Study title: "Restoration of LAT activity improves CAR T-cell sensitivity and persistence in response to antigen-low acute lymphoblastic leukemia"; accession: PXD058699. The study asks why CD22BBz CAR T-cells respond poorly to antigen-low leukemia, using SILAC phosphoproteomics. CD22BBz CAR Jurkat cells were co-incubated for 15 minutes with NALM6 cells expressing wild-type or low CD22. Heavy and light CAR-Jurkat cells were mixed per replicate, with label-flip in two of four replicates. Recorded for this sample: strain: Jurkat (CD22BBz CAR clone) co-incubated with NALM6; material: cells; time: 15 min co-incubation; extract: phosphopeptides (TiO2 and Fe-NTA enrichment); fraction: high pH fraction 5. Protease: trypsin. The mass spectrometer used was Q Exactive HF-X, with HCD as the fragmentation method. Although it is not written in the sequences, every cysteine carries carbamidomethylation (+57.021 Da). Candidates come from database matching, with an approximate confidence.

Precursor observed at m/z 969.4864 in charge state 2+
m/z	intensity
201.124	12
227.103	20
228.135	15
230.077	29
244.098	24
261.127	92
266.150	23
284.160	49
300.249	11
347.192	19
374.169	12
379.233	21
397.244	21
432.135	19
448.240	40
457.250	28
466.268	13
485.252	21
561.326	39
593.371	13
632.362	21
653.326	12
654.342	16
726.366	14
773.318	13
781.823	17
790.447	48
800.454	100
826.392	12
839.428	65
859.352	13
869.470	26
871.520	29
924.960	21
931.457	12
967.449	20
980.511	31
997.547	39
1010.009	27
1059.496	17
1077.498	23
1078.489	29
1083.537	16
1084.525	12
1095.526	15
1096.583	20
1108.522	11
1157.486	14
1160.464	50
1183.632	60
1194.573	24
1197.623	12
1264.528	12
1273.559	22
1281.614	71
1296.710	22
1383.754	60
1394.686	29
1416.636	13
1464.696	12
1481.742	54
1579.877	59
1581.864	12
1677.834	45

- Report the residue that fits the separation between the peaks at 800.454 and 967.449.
  That is a gap of 166.995, so it matches serine (S) with phosphorylation (residue mass 166.998).

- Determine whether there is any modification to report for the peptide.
  Yes; oxidation on M2 and phosphorylation on S10.

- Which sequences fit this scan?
  LM(ox)PVSLSVQS(ph)PAALTAEK
Chance of being right: 99%
Alternatives: -

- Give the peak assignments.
  347.192: y3+
448.240: y4+
561.326: y5+
632.362: y6+
800.454: y8+
967.449: y9+
1095.526: y10+
1194.573: y11+
1281.614: y12+
1394.686: y13+
1481.742: y14+
1677.834: y16+
839.428: y16++
261.127: b2+
457.250: b4+
869.470: y9-H3PO4+
997.547: y10-H3PO4+
1077.498: y10-H2O+
1078.489: y10-NH3+
1096.583: y11-H3PO4+
1183.632: y12-H3PO4+
1296.710: y13-H3PO4+
1383.754: y14-H3PO4+
1464.696: y14-NH3+
1579.877: y16-H3PO4+
790.447: y16-H3PO4++
201.124: internal-SL
228.135: internal-VQ
266.150: internal-PVS-H2O
284.160: internal-PVS
397.244: internal-PVSL

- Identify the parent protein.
  Protein HIRA (HIRA, P54198), residues 652 to 669.

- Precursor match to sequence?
  Referenced to the computed m/z of 969.4863, the error is +0.1 ppm.

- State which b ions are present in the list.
  b2 and b4.

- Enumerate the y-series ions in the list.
  y3, y4, y5, y6, y8, y9, y10, y11, y12, y13, y14 and y16.